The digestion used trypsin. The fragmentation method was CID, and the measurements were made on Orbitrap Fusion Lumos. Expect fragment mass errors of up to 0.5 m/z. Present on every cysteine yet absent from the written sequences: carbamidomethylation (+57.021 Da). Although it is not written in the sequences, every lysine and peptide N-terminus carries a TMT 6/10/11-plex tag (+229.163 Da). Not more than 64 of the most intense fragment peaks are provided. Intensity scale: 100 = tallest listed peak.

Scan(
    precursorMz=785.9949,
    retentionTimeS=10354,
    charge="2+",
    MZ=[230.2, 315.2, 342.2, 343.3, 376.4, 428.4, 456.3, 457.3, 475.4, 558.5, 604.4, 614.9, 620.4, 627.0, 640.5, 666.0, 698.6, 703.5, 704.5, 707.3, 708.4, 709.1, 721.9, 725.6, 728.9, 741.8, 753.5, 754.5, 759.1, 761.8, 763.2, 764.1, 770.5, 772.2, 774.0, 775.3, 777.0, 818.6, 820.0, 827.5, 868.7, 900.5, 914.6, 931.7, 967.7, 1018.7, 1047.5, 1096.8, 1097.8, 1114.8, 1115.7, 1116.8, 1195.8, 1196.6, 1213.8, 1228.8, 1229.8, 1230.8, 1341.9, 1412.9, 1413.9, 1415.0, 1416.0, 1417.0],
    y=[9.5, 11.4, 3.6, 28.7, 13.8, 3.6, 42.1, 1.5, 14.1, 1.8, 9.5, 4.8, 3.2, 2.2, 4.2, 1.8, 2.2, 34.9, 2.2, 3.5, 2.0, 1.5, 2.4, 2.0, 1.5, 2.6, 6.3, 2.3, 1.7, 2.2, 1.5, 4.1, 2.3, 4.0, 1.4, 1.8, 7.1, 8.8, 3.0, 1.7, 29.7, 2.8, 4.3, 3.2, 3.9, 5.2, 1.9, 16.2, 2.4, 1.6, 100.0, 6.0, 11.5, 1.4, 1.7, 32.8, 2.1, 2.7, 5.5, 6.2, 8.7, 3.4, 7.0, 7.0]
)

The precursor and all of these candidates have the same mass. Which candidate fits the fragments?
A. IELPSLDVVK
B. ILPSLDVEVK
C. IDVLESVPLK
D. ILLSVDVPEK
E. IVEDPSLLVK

Pick B, ILPSLDVEVK.

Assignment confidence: 99%
Assignments: 315.2 = a1; 343.3 = b1; 376.4 = y1; 428.4 = a2; 456.3 = b2; 475.4 = y2; 604.4 = y3; 614.9 = y9²⁺; 640.5 = b4; 703.5 = y4; 704.5 = y4 M+1; 725.6 = a5; 753.5 = b5; 754.5 = b5 M+1; 777.0 = precursor-H2O²⁺; 818.6 = y5; 868.7 = b6; 914.6 = y6-NH3; 931.7 = y6; 967.7 = b7; 1018.7 = y7; 1096.8 = b8; 1115.7 = y8; 1116.8 = y8 M+1; 1195.8 = b9; 1196.6 = b9 M+1; 1228.8 = y9; 1229.8 = y9 M+1